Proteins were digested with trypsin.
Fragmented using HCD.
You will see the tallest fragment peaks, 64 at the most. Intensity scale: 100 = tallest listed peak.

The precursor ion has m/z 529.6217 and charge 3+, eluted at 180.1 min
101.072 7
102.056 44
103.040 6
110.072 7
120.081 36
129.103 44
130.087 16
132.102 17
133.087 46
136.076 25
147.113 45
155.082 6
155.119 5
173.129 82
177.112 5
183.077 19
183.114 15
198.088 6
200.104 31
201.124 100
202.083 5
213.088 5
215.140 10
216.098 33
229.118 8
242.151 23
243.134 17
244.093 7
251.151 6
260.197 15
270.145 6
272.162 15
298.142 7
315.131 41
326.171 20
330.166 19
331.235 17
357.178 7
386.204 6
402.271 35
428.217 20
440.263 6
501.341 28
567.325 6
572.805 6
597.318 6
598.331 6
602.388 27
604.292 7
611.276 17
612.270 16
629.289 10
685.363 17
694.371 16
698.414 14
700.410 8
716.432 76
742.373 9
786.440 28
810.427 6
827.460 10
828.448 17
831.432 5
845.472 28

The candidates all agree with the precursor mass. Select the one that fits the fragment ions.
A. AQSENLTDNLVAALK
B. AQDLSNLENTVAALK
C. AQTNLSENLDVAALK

Option B. Matched b and y ions per candidate: 7 for A, 14 for B and 7 for C.

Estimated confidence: very strong
Explained peaks: 201.124 int. LS; 173.129 int. LS-CO; 716.432 y7; 147.113 y1; 129.103 y1-H2O; 102.056 imm. E; 315.131 b3; 402.271 y4; 216.098 int. NT; 200.104 b2; 501.341 y5; 845.472 y8; 602.388 y6; 242.151 int. VAA; 428.217 b4; 183.077 b2-NH3; 331.235 y3; 828.448 y8-NH3; 611.276 b6-H2O; 685.363 y13-H2O++; 243.134 int. LE; 130.087 y1-NH3; 612.270 b6-NH3; 694.371 y13++; 272.162 int. TVA; 183.114 int. LS-H2O; 260.197 y2; 698.414 y7-H2O; 215.140 int. LE-CO; 629.289 b6; 827.460 y8-H2O; 742.373 b7; 229.118 int. DL; 244.093 int. QD; 357.178 int. QDL; 101.072 imm. Q; 386.204 int. NTVA; 198.088 int. NT-H2O; 202.083 int. SN